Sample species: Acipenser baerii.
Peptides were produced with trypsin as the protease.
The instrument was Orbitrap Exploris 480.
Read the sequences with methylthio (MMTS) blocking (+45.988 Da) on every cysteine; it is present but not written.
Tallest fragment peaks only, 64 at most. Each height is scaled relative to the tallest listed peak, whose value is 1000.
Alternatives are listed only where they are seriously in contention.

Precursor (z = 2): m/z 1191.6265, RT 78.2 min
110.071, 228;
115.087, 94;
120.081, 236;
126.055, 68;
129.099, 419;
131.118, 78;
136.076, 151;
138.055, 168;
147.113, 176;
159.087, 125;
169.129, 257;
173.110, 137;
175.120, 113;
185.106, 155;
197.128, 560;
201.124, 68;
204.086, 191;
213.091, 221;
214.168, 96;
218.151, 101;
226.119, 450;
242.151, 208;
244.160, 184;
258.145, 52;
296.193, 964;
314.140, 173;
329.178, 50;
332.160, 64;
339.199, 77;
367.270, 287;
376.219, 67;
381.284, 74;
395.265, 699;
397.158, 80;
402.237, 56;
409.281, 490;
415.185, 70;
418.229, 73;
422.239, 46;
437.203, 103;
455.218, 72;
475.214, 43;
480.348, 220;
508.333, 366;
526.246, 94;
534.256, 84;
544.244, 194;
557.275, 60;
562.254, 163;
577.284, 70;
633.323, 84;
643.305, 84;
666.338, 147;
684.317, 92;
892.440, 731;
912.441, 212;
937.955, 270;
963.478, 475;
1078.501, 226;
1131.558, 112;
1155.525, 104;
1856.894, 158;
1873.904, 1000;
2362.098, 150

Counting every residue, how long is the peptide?
The peptide has 22 residues.

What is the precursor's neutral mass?
From (m/z − 1.00728) × 2 we get 2381.238 Da.

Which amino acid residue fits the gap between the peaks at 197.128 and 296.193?
The spacing of 99.065 matches valine (V), whose residue mass is 99.068.

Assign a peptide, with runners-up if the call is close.
VPVVLPQLTEDLDAPEFTAEAK
P(correct): 0.99

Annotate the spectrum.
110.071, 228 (n/a);
115.087, 94 (n/a);
120.081, 236 (F immonium);
126.055, 68 (n/a);
129.099, 419 (n/a);
131.118, 78 (n/a);
136.076, 151 (n/a);
138.055, 168 (n/a);
147.113, 176 (y1);
159.087, 125 (n/a);
169.129, 257 (n/a);
173.110, 137 (n/a);
175.120, 113 (n/a);
185.106, 155 (n/a);
197.128, 560 (b2);
201.124, 68 (y2-17);
204.086, 191 (n/a);
213.091, 221 (n/a);
214.168, 96 (n/a);
218.151, 101 (y2);
226.119, 450 (n/a);
242.151, 208 (n/a);
244.160, 184 (n/a);
258.145, 52 (n/a);
296.193, 964 (b3);
314.140, 173 (n/a);
329.178, 50 (y3-18);
332.160, 64 (n/a);
339.199, 77 (int(LPQ));
367.270, 287 (a4);
376.219, 67 (n/a);
381.284, 74 (n/a);
395.265, 699 (b4);
397.158, 80 (n/a);
402.237, 56 (n/a);
409.281, 490 (int(PVVL));
415.185, 70 (int(DLDA));
418.229, 73 (y4);
422.239, 46 (n/a);
437.203, 103 (n/a);
455.218, 72 (n/a);
475.214, 43 (n/a);
480.348, 220 (n/a);
508.333, 366 (n/a);
526.246, 94 (n/a);
534.256, 84 (n/a);
544.244, 194 (n/a);
557.275, 60 (n/a);
562.254, 163 (n/a);
577.284, 70 (n/a);
633.323, 84 (n/a);
643.305, 84 (n/a);
666.338, 147 (y6);
684.317, 92 (int(PQLTED));
892.440, 731 (y8);
912.441, 212 (n/a);
937.955, 270 (y17^2);
963.478, 475 (y9);
1078.501, 226 (y10);
1131.558, 112 (n/a);
1155.525, 104 (n/a);
1856.894, 158 (y17-18);
1873.904, 1000 (n/a);
2362.098, 150 (n/a)

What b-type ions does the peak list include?
b2, b3 and b4.

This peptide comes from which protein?
Serine protease 23 (EOD39_10261, A0A444TY55, Acipenser ruthenus), residues 33 to 54 (not unique: other genes encoding it, 2).